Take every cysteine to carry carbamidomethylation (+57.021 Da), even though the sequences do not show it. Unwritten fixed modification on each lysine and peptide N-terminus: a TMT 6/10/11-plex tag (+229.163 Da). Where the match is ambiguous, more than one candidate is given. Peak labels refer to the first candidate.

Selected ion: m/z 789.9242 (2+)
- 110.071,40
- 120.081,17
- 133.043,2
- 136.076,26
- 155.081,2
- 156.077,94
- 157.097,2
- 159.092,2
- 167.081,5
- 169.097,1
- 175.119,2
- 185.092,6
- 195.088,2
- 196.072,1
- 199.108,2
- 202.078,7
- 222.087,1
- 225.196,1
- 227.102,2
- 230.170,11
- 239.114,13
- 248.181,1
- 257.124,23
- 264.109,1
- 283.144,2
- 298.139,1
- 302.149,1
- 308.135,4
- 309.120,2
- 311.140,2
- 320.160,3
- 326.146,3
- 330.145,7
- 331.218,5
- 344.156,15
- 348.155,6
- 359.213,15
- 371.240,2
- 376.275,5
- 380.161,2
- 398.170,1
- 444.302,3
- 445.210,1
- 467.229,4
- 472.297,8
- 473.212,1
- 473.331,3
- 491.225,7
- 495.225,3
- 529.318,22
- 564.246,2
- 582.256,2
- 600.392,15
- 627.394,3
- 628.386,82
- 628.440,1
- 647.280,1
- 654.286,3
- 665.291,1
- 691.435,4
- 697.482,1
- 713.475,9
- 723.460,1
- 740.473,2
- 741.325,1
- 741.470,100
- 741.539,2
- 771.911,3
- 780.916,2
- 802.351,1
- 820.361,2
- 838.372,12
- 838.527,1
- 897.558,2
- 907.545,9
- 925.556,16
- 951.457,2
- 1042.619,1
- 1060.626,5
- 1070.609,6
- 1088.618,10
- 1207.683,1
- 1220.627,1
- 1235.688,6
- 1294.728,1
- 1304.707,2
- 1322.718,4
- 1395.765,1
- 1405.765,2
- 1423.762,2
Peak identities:
y1	156.077
y2	257.124
y3	344.156
y4	491.225
y5	654.286
y6	741.325
y7	838.372
y8	951.457
y11	1220.627
b1	359.213
b2	472.297
b3	529.318
b4	628.386
b5	741.470
b6	838.527
b7	925.556
b8	1088.618
b9	1235.688
b10	1322.718
b11	1423.762
y2-18	239.114
y3-18	326.146
y4-18	473.212
y7-18	820.361
y8-18^2+	467.229
b5-18	723.460
b7-18	907.545
b8-18	1070.609
b10-18	1304.707
b11-18	1405.765
a1	331.218
a2	444.302
a4	600.392
a5	713.475
a7	897.558
a8	1060.626
a10	1294.728
a11	1395.765
precursor-18^2+	780.916
internal GV	157.097
internal PS-18	167.081
internal PS	185.092
internal YF-28	283.144
internal YF	311.140
internal PSY-18	330.145
internal PSY	348.155
internal SYF-18	380.161
internal SYF	398.170
internal PSYF	495.225
internal PSYFS	582.256
immonium H	110.071
immonium F	120.081
immonium Y	136.076
tag ion	230.170
Top hit: ELGVIPSYFSTH
Assignment confidence: confident
Elemental formula: C71[13C]4H112N15[15N]O21
Monoisotopic mass: 1577.8292 Da
Mass error: +2.9 ppm
Explained intensity: 90%
Bond coverage: 11 of 11
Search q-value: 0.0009
Observed mass: 1577.834 Da
Order not fixed by the main ion series: none

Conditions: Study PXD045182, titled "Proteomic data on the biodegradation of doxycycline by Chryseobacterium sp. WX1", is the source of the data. The biological material was derived from Chryseobacterium sp. P567. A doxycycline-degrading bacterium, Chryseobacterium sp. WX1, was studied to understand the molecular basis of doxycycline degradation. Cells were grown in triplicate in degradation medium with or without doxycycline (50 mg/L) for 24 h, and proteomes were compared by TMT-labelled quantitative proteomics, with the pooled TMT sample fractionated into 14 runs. Sample conditions: strain: WX1; material: cells; time: 24 h; medium: doxycycline degradation medium. For digestion, trypsin was used. The measurements used Orbitrap Exploris 480 as the mass spectrometer and HCD for fragmentation.